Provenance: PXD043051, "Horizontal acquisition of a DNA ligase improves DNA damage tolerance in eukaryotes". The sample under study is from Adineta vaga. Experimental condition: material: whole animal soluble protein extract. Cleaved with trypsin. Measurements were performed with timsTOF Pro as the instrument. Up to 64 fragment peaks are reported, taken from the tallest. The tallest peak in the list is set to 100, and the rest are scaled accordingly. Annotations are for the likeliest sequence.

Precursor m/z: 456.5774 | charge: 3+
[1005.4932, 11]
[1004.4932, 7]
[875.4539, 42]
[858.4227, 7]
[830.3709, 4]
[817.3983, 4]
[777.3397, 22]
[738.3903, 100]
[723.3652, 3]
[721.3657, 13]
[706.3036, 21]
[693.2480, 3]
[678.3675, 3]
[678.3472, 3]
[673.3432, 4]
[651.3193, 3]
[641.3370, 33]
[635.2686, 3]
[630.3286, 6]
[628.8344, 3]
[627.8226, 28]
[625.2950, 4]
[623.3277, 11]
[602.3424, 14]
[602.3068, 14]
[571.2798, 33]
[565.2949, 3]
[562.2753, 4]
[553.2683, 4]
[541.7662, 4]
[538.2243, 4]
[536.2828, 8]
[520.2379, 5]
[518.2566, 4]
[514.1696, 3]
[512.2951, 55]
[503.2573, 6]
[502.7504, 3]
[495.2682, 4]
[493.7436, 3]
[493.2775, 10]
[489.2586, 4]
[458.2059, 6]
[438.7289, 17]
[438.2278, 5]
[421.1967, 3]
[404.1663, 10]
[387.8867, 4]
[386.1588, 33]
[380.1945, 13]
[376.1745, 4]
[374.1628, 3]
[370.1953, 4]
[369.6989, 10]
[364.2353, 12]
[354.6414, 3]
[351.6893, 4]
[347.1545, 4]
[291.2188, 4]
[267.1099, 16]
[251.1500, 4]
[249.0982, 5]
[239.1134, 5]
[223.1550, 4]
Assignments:
ion	m/z
LH-CO internal	223.1550
HE-CO internal	239.1134
HE-H2O internal	249.0982
LH internal	251.1500
HE internal	267.1099
b3	364.2353
y6²⁺	369.6989
LHE internal	380.1945
HEH-H2O internal	386.1588
HEH internal	404.1663
y7²⁺	438.2278
b4	493.2775
y8-H2O²⁺	493.7436
y4-NH3	495.2682
y8²⁺	502.7504
y4	512.2951
y9-H2O²⁺	562.2753
y9²⁺	571.2798
y5-H2O	623.3277
y10²⁺	627.8226
y5	641.3370
y6-NH3	721.3657
y6	738.3903
y7-NH3	858.4227
y7	875.4539
y8	1004.4932
Interpretation: LLHEHPESLHR
Conf.: very strong
Other candidates: -
Modified residues: none; Chemical formula: C60H94N20O17; Mass error: -0.2 ppm